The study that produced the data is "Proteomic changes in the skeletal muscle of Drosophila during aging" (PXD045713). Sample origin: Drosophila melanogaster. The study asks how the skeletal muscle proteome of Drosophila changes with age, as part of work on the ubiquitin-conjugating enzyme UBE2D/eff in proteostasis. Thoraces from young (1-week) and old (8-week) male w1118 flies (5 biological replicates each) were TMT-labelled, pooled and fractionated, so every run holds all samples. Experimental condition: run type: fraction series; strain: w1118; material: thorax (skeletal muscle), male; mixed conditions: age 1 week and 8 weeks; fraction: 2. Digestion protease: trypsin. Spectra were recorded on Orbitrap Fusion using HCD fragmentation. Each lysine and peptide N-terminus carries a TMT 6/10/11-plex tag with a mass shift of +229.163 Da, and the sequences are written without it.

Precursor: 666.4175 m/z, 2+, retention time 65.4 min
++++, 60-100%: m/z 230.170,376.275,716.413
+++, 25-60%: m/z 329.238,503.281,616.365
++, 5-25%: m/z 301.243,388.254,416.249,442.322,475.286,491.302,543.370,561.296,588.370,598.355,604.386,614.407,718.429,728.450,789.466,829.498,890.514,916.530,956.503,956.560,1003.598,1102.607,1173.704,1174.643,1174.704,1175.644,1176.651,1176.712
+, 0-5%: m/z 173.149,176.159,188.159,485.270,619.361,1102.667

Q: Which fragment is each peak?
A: 376.275 [y1] | 491.302 [y2] | 604.386 [y3] | 718.429 [y4] | 789.466 [y5] | 890.514 [y6] | 1003.598 [y7] | 329.238 [b1] | 442.322 [b2] | 543.370 [b3] | 614.407 [b4] | 728.450 [b5] | 956.560 [b7] | 301.243 [a1] | 230.170 [whole tag]

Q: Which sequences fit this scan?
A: VLTANLDK (confidence 99%)
Probably mixed in: WSLPQDK (2+, m/z 666.39): 503.281 [b2] | 616.365 [b3] | 619.361 [y3] | 716.413 [y4] | 829.498 [y5] | 916.530 [y6] | 956.503 [b6]